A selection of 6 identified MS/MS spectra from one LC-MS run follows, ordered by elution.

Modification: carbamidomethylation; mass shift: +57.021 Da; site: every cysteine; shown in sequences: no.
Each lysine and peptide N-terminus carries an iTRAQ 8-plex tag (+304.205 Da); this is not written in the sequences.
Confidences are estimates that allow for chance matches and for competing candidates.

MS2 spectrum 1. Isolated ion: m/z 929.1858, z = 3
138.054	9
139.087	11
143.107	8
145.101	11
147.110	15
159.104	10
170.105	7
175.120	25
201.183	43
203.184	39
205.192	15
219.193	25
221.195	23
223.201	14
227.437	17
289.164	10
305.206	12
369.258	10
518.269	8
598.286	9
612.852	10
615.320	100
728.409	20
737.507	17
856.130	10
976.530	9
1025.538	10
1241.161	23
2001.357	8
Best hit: KATEGEGSEQKIPGATNR (confidence 0.90)
Modifications: only the fixed ones
Taxon: Capra hircus
Assignments:
m/z 615.320: y6+
m/z 175.120: y1+
m/z 728.409: y7+
m/z 737.507: b1+
m/z 289.164: y2+
m/z 369.258: b1++
m/z 612.852: b6++
m/z 598.286: y6-NH3+
m/z 518.269: y5+

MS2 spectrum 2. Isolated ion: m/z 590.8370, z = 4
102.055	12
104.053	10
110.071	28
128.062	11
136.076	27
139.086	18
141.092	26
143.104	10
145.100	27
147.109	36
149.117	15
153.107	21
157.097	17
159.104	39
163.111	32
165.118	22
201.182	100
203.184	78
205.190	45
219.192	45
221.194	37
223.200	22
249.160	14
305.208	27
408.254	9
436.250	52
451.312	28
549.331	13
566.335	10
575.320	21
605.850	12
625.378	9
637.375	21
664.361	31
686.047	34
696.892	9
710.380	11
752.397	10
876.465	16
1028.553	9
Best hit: MIDKNLREDGEK (confidence 0.99)
Modifications: only the fixed ones
Assignments:
m/z 436.250: b1+
m/z 664.361: b3+
m/z 451.312: y1+
m/z 305.208: intact tag
m/z 637.375: y3+
m/z 575.320: b9+++
m/z 549.331: b2+
m/z 605.850: b5++
m/z 102.055: imm E
m/z 104.053: imm M
m/z 752.397: y4+
m/z 566.335: y9+++
m/z 408.254: a1+

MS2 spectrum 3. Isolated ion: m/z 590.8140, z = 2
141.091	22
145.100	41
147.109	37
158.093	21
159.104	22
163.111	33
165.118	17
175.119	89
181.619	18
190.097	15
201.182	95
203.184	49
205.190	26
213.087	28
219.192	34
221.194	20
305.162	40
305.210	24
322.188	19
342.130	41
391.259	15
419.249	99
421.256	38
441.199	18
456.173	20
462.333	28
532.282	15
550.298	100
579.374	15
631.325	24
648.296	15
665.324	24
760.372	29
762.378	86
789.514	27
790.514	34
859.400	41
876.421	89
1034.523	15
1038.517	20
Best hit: NPDEVFR (confidence 0.99)
Modifications: only the fixed ones
Taxon: Capra hircus
Assignments:
m/z 550.298: y4+
m/z 175.119: y1+
m/z 762.378: y6+
m/z 342.130: PDE internal
m/z 305.162: y2-NH3+
m/z 421.256: y3+
m/z 760.372: b4+
m/z 213.087: PD internal
m/z 665.324: y5+
m/z 305.210: intact tag
m/z 158.093: y1-NH3+
m/z 322.188: y2+
m/z 441.199: PDEV internal
m/z 391.259: a1+
m/z 532.282: y4-H2O+
m/z 648.296: y5-NH3+

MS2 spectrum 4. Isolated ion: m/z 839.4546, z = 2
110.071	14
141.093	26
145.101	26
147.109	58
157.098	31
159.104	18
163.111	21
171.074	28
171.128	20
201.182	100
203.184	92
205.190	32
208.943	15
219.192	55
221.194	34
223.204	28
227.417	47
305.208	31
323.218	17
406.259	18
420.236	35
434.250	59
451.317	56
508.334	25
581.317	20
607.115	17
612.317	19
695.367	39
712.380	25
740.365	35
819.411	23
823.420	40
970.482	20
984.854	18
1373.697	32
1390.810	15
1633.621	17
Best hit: EFNQFAEGK (confidence 0.99)
Modifications: only the fixed ones
Assignments:
m/z 434.250: b1+
m/z 451.317: y1+
m/z 823.420: b4+
m/z 305.208: intact tag
m/z 508.334: y2+
m/z 970.482: b5+
m/z 581.317: b2+
m/z 406.259: a1+

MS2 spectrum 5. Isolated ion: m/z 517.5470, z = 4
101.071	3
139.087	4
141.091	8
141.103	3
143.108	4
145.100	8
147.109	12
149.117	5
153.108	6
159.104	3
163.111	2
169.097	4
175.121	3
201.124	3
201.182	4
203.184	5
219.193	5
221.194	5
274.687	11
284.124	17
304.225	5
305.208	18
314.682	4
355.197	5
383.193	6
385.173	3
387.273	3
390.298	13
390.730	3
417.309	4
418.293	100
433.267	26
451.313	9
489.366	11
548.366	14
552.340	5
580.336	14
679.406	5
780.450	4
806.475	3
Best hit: QFVTPADVVSGNPK (confidence 0.99)
Modifications: only the fixed ones
Assignments:
m/z 433.267: b1+
m/z 305.208: intact tag
m/z 284.124: PAD internal
m/z 548.366: y2+
m/z 580.336: b2+
m/z 274.687: y2++
m/z 451.313: y1+
m/z 383.193: PADV internal
m/z 679.406: b3+
m/z 552.340: a2+
m/z 780.450: b4+
m/z 101.071: imm Q
m/z 806.475: y5+

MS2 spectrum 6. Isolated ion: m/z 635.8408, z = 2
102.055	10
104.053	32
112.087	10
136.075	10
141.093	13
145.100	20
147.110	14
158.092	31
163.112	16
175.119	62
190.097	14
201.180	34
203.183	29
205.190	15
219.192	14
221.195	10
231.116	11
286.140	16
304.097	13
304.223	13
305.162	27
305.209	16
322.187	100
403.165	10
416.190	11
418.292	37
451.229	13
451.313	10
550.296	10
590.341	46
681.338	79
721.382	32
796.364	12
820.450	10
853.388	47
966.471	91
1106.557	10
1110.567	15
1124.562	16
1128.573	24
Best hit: IGDMVEFR (confidence 0.99)
Modifications: only the fixed ones
Assignments:
m/z 322.187: y2+
m/z 681.338: y5+
m/z 175.119: y1+
m/z 853.388: y7+
m/z 590.341: b3+
m/z 418.292: b1+
m/z 104.053: imm M
m/z 721.382: b4+
m/z 158.092: y1-NH3+
m/z 305.162: y2-NH3+
m/z 305.209: intact tag
m/z 304.097: GDM internal
m/z 451.229: y3+
m/z 796.364: y6+
m/z 231.116: MV internal
m/z 112.087: imm R-NH3
m/z 403.165: GDMV internal
m/z 820.450: b5+
m/z 550.296: y4+
m/z 102.055: imm E

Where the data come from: Material from Capra hircus was analysed. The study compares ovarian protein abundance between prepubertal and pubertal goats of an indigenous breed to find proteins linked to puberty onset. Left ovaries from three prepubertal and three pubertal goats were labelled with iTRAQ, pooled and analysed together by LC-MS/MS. Sample conditions: strain: Anhui white goat; material: ovary; itraq mix: prepubertal and pubertal ovaries. Protease used: trypsin. Data were collected on Q Exactive HF.